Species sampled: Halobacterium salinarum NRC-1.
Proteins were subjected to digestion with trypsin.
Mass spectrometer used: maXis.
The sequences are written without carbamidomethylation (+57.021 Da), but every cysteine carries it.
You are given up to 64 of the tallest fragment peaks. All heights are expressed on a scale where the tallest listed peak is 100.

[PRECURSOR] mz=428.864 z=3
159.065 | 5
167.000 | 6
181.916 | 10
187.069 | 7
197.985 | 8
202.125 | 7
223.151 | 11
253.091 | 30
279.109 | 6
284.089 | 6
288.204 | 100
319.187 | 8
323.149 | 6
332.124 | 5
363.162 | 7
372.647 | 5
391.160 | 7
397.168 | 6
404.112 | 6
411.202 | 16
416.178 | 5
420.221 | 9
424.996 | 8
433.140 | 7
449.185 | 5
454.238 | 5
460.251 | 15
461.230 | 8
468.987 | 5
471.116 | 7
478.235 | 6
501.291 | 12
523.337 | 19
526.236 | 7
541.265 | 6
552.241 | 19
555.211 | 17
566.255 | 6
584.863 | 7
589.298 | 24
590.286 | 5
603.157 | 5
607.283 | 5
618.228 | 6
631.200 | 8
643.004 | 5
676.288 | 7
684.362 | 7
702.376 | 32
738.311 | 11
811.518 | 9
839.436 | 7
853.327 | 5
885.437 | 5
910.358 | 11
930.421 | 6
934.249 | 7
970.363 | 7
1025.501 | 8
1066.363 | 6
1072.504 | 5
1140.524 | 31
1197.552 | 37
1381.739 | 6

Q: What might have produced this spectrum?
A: SGDADHLEGDLR - near certain

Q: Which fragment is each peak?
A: 288.204 is y2, 460.251 is y4, 589.298 is y5, 702.376 is y6, 839.436 is y7, 420.221 is y7^2, 1025.501 is y9, 1140.524 is y10, 1197.552 is y11, 684.362 is y6-H2O

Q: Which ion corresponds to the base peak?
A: Peak m/z 288.204 -> y2: the last 2 residues (LR), charge 1+.

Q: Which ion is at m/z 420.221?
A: mz=420.221; ion=y7^2; description=the last 7 residues (HLEGDLR), charge 2+

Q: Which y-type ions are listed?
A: y2, y4, y5, y6, y7, y9, y10 and y11.

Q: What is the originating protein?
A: Uncharacterized protein (VNG_1250H, Q9HQA6), residues 199 to 210.